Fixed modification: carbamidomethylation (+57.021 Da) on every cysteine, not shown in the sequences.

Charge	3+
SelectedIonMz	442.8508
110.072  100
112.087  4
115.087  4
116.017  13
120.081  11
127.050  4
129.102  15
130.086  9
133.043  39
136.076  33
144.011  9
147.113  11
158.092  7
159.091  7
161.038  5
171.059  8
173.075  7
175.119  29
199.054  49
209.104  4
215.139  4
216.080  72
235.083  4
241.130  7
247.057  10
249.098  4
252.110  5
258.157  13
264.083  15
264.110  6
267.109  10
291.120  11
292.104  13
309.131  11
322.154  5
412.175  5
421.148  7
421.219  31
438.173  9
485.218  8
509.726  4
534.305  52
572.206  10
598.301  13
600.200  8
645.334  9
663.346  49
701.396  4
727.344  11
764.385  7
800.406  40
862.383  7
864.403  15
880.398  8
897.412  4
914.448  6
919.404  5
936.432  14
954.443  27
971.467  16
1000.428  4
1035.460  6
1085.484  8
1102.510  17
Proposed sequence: CMGNHELYM(ox)R [confident, 98%]
Elemental formula: C53H83N17O17S3; Monoisotopic mass: 1325.5315 Da; Matched intensity: 57%; Bonds covered: 7 of 9; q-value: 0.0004; Neutral mass: 1325.531 Da; Peptide ends: one end was not made by the enzyme
Fragment annotation:
110.072: immonium H
534.305: y4-CH4SO
663.346: y5-CH4SO
800.406: y6-CH4SO
133.043: a1
136.076: immonium Y
421.219: y3-CH4SO
175.119: y1
1102.510: y9-CH4SO
971.467: y8-CH4SO
264.083: a2
864.403: y6
598.301: y4
258.157: y2-CH4SO
727.344: y5
309.131: internal GNH
572.206: a5
438.173: internal GNHE
485.218: y3
600.200: b5
158.092: y1-NH3
914.448: y7-CH4SO
1035.460: y8
322.154: y2
112.087: immonium R-NH3
509.726: y8-NH3(2+)

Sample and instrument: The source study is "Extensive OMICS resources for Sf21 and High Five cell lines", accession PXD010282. The study covers Spodoptera frugiperda and Trichoplusia ni. Experimental condition: strain: Sf21; material: cells; extract: tryptic peptides, high pH reversed-phase prefractionated; method: MaxQuant Andromeda peak list, HCD FTMS. Peptides were produced with trypsin as the protease. These are deconvoluted peaks, so an ion of higher charge, the precursor included, can appear at its 1+ m/z.